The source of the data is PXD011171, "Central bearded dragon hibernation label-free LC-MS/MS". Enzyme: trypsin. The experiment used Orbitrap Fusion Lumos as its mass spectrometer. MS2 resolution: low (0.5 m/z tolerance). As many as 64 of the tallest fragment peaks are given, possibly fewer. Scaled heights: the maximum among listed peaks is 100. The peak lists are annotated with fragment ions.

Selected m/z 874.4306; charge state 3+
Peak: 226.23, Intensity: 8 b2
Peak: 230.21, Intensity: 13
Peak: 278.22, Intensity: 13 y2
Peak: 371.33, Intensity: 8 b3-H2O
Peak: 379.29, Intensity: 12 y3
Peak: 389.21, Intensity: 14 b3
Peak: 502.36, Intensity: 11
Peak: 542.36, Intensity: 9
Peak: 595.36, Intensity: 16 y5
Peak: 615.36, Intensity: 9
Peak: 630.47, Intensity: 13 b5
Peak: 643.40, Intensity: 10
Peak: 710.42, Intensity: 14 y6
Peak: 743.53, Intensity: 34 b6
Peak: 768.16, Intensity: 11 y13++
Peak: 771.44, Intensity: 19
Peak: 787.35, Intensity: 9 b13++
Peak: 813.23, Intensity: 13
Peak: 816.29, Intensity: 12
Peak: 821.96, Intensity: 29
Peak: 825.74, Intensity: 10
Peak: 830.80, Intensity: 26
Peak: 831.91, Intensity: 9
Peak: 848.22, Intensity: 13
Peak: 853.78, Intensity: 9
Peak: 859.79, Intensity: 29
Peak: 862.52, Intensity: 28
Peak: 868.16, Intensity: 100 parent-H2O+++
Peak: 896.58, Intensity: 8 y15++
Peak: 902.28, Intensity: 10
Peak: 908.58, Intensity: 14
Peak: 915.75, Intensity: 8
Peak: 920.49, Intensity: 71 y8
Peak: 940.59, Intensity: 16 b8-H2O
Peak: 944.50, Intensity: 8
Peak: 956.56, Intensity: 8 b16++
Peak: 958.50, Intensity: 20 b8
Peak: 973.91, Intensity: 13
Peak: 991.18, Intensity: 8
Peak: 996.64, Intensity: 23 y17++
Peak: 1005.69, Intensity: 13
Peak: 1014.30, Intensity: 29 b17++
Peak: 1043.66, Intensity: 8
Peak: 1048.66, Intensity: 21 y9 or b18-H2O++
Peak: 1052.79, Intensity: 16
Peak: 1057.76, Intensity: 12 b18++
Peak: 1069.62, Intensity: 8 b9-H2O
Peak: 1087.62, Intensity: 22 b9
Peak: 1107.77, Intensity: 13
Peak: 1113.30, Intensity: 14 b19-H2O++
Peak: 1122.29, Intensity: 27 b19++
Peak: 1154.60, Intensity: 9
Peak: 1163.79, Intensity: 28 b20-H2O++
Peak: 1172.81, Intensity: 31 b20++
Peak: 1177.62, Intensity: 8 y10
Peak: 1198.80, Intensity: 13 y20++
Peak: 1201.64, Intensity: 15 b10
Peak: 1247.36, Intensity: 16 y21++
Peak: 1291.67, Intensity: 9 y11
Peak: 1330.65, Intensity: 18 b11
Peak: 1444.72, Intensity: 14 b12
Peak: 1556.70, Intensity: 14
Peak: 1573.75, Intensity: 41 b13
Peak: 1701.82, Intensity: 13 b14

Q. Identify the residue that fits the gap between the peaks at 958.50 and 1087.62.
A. gap=129.12; residue=glutamate (E); residue mass=129.04

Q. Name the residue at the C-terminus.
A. It is methionine (M).

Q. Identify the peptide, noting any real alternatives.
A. KPYQLISQENENEKPLDSETKM
Probability correct: 0.99

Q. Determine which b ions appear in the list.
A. b2, b3, b5, b6, b8, b9, b10, b11, b12, b13, b14, b16, b17, b18, b19 and b20.